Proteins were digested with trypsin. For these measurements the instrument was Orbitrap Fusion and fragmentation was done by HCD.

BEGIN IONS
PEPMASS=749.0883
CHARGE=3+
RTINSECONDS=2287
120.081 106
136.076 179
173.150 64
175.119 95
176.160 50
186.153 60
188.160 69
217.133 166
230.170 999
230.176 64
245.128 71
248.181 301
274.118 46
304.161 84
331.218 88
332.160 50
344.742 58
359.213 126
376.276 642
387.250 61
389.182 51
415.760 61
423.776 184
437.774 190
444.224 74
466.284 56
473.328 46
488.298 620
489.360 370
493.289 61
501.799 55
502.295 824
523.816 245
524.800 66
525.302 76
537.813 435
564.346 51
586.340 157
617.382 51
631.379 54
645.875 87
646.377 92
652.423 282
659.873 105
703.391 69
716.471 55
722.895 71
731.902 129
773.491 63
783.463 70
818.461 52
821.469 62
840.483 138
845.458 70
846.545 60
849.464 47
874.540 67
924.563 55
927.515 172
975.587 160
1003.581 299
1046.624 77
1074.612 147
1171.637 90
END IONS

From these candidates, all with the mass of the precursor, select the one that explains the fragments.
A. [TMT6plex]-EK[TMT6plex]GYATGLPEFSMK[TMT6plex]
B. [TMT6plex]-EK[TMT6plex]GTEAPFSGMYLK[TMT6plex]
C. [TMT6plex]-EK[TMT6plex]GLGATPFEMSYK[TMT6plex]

Pick B, [TMT6plex]-EK[TMT6plex]GTEAPFSGMYLK[TMT6plex]. Per candidate, the matched b and y ions number 5 for A, 21 for B and 5 for C.

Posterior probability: 99%
Ions assigned: 120.081 [imm F]; 136.076 [imm Y]; 217.133 [internal PF-CO]; 230.170 [intact tag]; 245.128 [internal PF]; 331.218 [a1]; 332.160 [internal PFS]; 359.213 [b1]; 376.276 [y1]; 387.250 [b3^2]; 389.182 [internal PFSG]; 437.774 [b4^2]; 489.360 [y2]; 493.289 [b5-H2O^2]; 502.295 [b5^2]; 537.813 [b6^2]; 586.340 [b7^2]; 652.423 [y3]; 659.873 [b8^2]; 703.391 [b9^2]; 716.471 [b2]; 722.895 [b10-H2O^2]; 731.902 [b10^2]; 773.491 [b3]; 783.463 [y4]; 840.483 [y5]; 846.545 [a4]; 874.540 [b4]; 927.515 [y6]; 975.587 [a5]; 1003.581 [b5]; 1046.624 [a6]; 1074.612 [b6]; 1171.637 [y8]